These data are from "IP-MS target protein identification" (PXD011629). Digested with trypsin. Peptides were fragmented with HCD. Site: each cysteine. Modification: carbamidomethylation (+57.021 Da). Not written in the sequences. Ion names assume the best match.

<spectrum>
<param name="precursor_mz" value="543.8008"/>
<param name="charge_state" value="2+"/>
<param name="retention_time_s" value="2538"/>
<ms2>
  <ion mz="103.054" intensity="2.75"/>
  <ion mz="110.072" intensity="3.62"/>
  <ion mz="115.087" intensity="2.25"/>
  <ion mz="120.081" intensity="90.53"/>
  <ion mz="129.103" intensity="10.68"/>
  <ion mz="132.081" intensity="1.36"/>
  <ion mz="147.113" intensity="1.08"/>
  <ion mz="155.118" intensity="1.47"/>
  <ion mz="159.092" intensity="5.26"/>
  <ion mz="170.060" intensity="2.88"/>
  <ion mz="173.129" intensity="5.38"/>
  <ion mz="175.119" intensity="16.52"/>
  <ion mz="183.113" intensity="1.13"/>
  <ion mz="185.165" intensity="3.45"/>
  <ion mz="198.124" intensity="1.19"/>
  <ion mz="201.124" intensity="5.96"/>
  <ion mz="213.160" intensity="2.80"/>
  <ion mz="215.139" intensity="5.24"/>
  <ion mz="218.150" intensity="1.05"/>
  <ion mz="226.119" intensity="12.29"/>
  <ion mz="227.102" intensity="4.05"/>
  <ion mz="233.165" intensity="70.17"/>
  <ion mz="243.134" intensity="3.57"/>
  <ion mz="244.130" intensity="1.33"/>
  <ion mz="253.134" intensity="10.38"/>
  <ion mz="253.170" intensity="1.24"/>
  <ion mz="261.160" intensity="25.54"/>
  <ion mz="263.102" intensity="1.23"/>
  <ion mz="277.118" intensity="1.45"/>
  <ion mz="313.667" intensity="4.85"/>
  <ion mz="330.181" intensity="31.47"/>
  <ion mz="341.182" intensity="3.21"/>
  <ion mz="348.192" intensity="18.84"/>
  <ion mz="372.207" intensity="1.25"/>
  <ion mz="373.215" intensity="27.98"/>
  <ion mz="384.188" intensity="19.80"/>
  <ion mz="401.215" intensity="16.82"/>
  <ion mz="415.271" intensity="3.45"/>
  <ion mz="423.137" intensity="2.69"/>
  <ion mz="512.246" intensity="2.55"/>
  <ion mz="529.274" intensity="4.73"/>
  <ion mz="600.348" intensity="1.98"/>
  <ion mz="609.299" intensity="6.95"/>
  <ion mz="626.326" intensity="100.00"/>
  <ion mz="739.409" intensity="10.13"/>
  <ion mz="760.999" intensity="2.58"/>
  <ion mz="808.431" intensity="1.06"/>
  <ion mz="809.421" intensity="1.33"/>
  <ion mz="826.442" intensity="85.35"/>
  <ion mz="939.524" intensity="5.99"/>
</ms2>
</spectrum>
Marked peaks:
y1: 175.119
y3: 401.215
y4: 529.274
y5: 626.326
y5++: 313.667
y6: 739.409
y7: 826.442
y8: 939.524
b2: 261.160
b3: 348.192
y3-NH3: 384.188
y4-NH3: 512.246
y5-NH3: 609.299
y7-H2O: 808.431
y7-NH3: 809.421
b3-H2O: 330.181
a2: 233.165
internal LS-CO: 173.129
internal LS-H2O: 183.113
internal PQ-CO: 198.124
internal LS: 201.124
internal PQ: 226.119
internal PE: 227.102
Imm-F: 120.081
Top hit: FLSLPQPER (0.99)
Calculated monoisotopic mass: 1085.5869 Da | Explained intensity: 84% | Backbone bonds with an ion: 7 of 8 | Species: Homo sapiens | Residues the ladder does not order: P7-E8